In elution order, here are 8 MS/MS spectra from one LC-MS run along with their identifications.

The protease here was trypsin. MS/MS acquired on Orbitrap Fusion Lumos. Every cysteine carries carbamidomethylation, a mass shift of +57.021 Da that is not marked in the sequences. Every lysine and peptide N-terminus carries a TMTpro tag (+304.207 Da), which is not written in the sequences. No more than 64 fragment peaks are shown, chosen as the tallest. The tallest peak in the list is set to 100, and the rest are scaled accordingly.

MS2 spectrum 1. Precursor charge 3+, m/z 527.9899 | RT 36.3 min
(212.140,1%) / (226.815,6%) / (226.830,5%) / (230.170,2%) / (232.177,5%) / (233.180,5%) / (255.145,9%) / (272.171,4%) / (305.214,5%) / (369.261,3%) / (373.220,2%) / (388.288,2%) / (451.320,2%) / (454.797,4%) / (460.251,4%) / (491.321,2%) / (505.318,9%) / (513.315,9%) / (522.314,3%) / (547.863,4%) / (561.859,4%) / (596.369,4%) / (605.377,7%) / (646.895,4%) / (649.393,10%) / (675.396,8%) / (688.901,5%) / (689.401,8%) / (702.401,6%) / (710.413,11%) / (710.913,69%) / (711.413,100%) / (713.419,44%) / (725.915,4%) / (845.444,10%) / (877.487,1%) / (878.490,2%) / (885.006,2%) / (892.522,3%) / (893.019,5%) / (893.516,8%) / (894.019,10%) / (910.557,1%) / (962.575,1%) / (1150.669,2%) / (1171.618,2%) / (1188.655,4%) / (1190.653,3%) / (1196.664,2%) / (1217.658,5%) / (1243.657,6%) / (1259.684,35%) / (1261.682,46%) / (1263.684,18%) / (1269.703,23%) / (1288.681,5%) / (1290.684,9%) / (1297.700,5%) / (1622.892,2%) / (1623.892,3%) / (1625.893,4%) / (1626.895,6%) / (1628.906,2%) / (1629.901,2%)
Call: KGNTISTPR [90%]
Chemical formula: C56[13C]14H122N16[15N]4O20
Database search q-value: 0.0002
Precursor neutral mass: 1580.948 Da
Order not fixed by the main ion series: G2-N3, P8-R9
Ions assigned: y2 at 272.17, y3 at 373.22, y4 at 460.25, y8 at 845.44, b1^2 at 369.26, b3^2 at 454.80, b4^2 at 505.32, b5^2 at 561.86, b6^2 at 605.38, y2-NH3 at 255.15, b6-H2O^2 at 596.37, b7-H2O^2 at 646.90, precursor-NH3^3 at 522.31, cleaved tag at 305.21

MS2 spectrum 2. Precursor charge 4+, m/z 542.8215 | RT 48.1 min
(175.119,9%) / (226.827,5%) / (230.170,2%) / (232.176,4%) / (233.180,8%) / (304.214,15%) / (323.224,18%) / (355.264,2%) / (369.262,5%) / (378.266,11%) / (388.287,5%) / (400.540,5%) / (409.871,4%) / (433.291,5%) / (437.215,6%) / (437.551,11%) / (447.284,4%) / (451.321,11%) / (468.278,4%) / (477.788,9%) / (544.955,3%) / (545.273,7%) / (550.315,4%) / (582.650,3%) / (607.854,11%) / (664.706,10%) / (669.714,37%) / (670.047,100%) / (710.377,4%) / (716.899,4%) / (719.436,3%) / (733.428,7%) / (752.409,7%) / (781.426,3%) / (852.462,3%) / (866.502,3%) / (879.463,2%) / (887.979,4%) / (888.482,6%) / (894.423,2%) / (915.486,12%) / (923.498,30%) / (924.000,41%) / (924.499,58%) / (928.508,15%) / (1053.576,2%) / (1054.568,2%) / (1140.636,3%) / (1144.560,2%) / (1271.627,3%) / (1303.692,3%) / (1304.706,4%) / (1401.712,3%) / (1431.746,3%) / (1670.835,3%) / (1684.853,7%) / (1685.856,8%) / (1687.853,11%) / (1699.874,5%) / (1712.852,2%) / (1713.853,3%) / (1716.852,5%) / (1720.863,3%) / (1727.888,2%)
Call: KQYGEAFEKR [90%]
Chemical formula: C80[13C]21H161N19[15N]6O26
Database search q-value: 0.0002
Precursor neutral mass: 2167.257 Da
Order not fixed by the main ion series: G4-E5, A6-F7
Ions assigned: y1 at 175.12, y2^2 at 304.21, y5^2 at 477.79, y7 at 1140.64, y8 at 1303.69, y9 at 1431.75, b1^2 at 369.26, b2^2 at 433.29, b5^2 at 607.85, b7^2 at 716.90, b8^2 at 781.43, y3-NH3 at 719.44, y4-NH3 at 866.50, y8 isotope at 1304.71

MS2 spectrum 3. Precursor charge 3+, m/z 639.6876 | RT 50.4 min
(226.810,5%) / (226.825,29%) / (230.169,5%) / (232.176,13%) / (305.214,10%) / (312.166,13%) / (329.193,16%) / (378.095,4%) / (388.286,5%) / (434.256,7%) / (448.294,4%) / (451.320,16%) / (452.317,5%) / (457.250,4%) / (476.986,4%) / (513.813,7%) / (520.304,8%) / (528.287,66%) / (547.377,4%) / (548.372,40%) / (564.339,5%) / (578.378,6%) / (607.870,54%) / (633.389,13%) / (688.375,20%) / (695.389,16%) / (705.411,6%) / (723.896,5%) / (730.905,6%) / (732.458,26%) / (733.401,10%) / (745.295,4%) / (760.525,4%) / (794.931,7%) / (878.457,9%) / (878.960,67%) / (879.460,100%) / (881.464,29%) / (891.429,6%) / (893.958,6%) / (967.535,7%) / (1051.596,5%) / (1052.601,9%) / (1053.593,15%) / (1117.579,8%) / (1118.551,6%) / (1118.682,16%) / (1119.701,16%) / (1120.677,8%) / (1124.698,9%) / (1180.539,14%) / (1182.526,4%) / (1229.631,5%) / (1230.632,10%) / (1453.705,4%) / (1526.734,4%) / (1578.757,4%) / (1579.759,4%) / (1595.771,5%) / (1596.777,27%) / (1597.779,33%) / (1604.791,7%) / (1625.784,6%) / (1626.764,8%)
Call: KTGMTFDAQPGR [99%]
Chemical formula: C71[13C]14H139N19[15N]4O24S
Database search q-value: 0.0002
Precursor neutral mass: 1916.041 Da
Order not fixed by the main ion series: T2-G3, F6-D7, P10-R12
Ions assigned: y3 at 329.19, y4 at 457.25, y5 at 528.29, y8 at 891.43, y11 at 1180.54, b3^2 at 448.29, b4^2 at 513.81, b5^2 at 564.34, b7^2 at 695.39, b8^2 at 730.91, b9^2 at 794.93, y3-NH3 at 312.17, cleaved tag at 305.21

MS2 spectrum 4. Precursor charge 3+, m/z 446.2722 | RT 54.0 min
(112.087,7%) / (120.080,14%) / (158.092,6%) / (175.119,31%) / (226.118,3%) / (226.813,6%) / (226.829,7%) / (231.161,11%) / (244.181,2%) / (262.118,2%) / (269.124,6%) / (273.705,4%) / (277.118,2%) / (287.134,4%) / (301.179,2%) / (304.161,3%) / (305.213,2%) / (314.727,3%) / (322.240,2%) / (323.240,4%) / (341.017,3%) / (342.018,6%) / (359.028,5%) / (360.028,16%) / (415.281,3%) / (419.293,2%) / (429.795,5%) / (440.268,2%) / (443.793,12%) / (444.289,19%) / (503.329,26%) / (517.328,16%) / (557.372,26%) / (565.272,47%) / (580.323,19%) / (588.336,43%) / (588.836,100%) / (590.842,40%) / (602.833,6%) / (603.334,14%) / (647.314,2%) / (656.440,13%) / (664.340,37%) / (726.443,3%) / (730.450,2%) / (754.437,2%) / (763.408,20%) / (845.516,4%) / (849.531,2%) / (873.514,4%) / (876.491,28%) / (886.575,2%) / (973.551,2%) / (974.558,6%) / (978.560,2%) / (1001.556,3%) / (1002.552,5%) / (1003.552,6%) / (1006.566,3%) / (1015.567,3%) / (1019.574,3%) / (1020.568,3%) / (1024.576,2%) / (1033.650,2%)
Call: RLVVGGFER [99%]
Chemical formula: C54[13C]7H102N16[15N]2O15
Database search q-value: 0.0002
Precursor neutral mass: 1335.795 Da
Order not fixed by the main ion series: none
Ions assigned: y1 at 175.12, y2 at 304.16, y3^2 at 226.12, y5 at 565.27, y6 at 664.34, y7 at 763.41, y8 at 876.49, b1^2 at 231.16, b5^2 at 415.28, b6 at 886.58, b6^2 at 443.79, b7 at 1033.65, b7^2 at 517.33, y1-NH3 at 158.09, y2-NH3 at 287.13, y6-NH3 at 647.31, b2-NH3 at 557.37, b3-NH3 at 656.44, precursor-H2O^3 at 440.27, internal-GGF at 262.12, internal-FE at 277.12, immonium R-NH3 at 112.09, immonium F at 120.08, cleaved tag at 305.21

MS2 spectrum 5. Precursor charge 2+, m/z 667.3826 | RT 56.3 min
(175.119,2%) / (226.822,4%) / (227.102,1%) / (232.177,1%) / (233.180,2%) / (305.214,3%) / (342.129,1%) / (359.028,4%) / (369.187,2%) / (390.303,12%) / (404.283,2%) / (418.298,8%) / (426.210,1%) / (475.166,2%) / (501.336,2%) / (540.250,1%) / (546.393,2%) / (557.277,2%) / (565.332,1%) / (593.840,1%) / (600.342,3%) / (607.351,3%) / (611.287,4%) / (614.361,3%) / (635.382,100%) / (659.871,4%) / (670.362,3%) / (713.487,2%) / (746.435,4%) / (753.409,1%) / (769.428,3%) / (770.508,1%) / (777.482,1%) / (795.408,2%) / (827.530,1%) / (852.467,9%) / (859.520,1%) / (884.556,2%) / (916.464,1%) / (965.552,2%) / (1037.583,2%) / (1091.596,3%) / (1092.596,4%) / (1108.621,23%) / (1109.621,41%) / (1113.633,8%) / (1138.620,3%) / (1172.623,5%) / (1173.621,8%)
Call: IM[Oxidation]VLGGGPNR [90%]
Chemical formula: C51[13C]7H101N15[15N]2O16S
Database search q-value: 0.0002
Precursor neutral mass: 1332.751 Da
Order not fixed by the main ion series: G5-N9
Ions assigned: y1 at 175.12, y6 at 557.28, y7 at 670.36, y8 at 769.43, y9 at 916.46, b1 at 418.30, b2 at 565.33, b4 at 777.48, y3-NH3 at 369.19, y4-NH3 at 426.21, y6-NH3 at 540.25, y9-CH4SO at 852.47, b2-CH4SO at 501.34, b4-CH4SO at 713.49, b5-CH4SO at 770.51, b6-CH4SO at 827.53, a1 at 390.30, precursor-CH4SO^2 at 635.38, cleaved tag at 305.21

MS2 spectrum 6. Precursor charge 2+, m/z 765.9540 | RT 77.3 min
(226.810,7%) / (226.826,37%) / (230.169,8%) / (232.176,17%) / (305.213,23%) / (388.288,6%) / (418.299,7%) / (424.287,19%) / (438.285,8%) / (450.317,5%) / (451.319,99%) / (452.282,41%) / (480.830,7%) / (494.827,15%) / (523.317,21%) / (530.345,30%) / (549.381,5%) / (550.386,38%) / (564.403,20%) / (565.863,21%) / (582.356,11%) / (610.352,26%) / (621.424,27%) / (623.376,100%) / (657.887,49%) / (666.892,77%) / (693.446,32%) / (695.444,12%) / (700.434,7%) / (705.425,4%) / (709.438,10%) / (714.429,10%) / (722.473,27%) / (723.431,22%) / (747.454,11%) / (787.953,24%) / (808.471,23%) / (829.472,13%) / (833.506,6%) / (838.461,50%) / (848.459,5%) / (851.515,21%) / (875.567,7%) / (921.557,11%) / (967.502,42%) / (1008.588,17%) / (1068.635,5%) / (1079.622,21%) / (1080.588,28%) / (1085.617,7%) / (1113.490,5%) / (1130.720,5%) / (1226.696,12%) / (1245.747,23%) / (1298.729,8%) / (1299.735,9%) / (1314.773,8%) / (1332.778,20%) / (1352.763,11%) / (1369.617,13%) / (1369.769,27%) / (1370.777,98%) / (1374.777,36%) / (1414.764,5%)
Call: FASLDELK [99%]
Chemical formula: C58[13C]14H117N11[15N]4O20
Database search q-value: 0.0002
Precursor neutral mass: 1529.893 Da
Order not fixed by the main ion series: none
Ions assigned: y1 at 451.32, y2 at 564.40, y3 at 693.45, y4 at 808.47, y5 at 921.56, y6 at 1008.59, y7 at 1079.62, b1 at 452.28, b2 at 523.32, b3 at 610.35, b4 at 723.43, b5 at 838.46, b6 at 967.50, b7 at 1080.59, b4-H2O at 705.43, a1 at 424.29, a3 at 582.36, a4 at 695.44, cleaved tag at 305.21
Further peaks fit a co-eluting peptide: RVTITIAADSIETAVK, 3+, precursor 766.13. Ions: y2 at 550.39, y3 at 621.42, y4 at 722.47, y5 at 851.52, b5 at 875.57, b8 at 1130.72, b9 at 1245.75, b10 at 1332.78

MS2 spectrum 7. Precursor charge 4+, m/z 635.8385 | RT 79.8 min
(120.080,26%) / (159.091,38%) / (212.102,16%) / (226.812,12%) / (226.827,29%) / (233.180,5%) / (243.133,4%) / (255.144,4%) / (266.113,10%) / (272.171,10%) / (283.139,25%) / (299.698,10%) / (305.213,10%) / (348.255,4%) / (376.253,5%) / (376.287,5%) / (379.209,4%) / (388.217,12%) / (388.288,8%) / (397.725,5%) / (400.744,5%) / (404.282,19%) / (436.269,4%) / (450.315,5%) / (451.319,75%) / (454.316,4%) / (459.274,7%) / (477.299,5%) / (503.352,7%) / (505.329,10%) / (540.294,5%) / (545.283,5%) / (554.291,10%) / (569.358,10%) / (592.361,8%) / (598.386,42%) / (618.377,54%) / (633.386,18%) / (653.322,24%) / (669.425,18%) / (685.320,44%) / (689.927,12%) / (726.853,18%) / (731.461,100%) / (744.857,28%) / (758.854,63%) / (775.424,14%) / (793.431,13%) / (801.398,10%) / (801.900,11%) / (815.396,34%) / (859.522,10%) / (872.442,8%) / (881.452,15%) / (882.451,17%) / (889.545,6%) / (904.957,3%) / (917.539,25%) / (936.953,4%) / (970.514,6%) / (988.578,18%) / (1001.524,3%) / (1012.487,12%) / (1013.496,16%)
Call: ATYTQTHM[Oxidation]DFIIEAFK [99%]
Chemical formula: C104[13C]14H180N22[15N]4O33S
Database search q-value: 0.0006
Precursor neutral mass: 2539.325 Da
Order not fixed by the main ion series: Y3-T6, M8-D9, I12-E13
Ions assigned: y1 at 451.32, y2 at 598.39, y2^2 at 299.70, y3 at 669.43, b1 at 376.25, b2 at 477.30, b6 at 970.51, b7^2 at 554.29, b9^2 at 685.32, b10^2 at 758.85, b11^2 at 815.40, b7-H2O^2 at 545.28, a1 at 348.26, immonium F at 120.08, cleaved tag at 305.21

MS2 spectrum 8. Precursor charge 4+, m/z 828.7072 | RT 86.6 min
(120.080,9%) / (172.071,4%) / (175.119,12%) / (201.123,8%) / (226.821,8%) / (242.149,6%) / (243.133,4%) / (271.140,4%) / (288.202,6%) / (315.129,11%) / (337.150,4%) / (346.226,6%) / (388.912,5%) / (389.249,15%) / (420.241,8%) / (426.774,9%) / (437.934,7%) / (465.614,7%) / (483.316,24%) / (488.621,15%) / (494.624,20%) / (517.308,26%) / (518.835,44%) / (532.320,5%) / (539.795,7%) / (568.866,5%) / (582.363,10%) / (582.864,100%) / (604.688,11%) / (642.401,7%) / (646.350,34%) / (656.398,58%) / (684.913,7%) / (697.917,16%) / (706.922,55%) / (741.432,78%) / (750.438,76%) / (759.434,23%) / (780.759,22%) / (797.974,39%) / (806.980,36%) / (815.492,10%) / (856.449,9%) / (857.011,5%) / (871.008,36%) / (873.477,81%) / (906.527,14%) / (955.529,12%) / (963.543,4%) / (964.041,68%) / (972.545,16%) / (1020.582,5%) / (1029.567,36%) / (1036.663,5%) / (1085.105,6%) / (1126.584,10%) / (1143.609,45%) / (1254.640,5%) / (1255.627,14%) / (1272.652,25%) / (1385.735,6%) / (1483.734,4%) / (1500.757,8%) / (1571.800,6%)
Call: DKLAQFTSLQADLENGVNLEQTIR [99%]
Chemical formula: C132[13C]14H241N35[15N]4O47
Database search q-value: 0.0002
Precursor neutral mass: 3310.800 Da
Order not fixed by the main ion series: none
Ions assigned: y1 at 175.12, y2 at 288.20, y3 at 389.25, y4 at 517.31, y5 at 646.35, y6 at 759.43, y7 at 873.48, y8 at 972.55, y9 at 1029.57, y10 at 1143.61, y11 at 1272.65, y12 at 1385.74, y13 at 1500.76, y14 at 1571.80, b1 at 420.24, b2^2 at 426.77, b3^2 at 483.32, b4 at 1036.66, b4^2 at 518.84, b5^2 at 582.86, b6^2 at 656.40, b7^2 at 706.92, b8^2 at 750.44, b9^2 at 806.98, b10^2 at 871.01, b11^2 at 906.53, b12^2 at 964.04, b13^2 at 1020.58, b14^2 at 1085.11, y7-NH3 at 856.45, y10-NH3 at 1126.58, y11-H2O at 1254.64, y11-NH3 at 1255.63, y13-NH3 at 1483.73, b7-H2O^2 at 697.92, b9-H2O^2 at 797.97, internal-NG at 172.07, internal-SL at 201.12, internal-LQ at 242.15, internal-LE at 243.13, internal-NGV at 271.14, internal-QAD at 315.13, immonium F at 120.08